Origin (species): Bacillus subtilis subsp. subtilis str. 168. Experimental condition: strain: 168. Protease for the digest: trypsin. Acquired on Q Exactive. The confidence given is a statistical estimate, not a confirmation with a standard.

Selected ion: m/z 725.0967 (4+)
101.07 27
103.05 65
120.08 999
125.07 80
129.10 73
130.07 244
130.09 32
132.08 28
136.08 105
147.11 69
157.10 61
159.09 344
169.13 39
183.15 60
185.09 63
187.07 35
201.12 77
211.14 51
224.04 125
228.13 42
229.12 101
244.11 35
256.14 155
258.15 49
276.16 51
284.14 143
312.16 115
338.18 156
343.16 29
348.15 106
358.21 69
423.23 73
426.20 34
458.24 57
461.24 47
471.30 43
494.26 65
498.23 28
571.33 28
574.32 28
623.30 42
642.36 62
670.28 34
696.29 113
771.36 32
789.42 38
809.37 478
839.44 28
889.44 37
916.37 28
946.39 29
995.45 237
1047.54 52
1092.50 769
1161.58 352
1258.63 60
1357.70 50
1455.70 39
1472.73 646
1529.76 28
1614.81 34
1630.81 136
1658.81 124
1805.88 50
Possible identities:
1. SPYLLQHAHNPVDWFPWGEEAFEK: 0.99
Elemental formula: C138H185N33O37
Monoisotopic mass: 2896.3609 Da
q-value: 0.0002
Measured neutral mass: 2896.358 Da
Fragment assignments: y(1) (147.11), y(2) (276.16), y(3) (423.23), y(4) (494.26), y(5) (623.30), y(5)^2 (312.16), y(7) (809.37), y(8) (995.45), y(8)^2 (498.23), y(9) (1092.50), b(2) (185.09), b(3) (348.15), b(4) (461.24), b(5) (574.32), b(7) (839.44), b(9) (1047.54), b(10) (1161.58), b(11) (1258.63), b(12) (1357.70), b(13) (1472.73), b(14) (1658.81), b(15) (1805.88), y(1)-18 (129.10), y(1)-17 (130.09), y(2)-18 (258.15), b(13)-17 (1455.70), a(2) (157.10), a(14) (1630.81), int(GE) (187.07), int(PW-28) (256.14), int(PW) (284.14), int(NPVD) (426.20), int(PWGEEA) (670.28), immonium Q (101.07), immonium F (120.08), immonium Y (136.08), immonium W (159.09)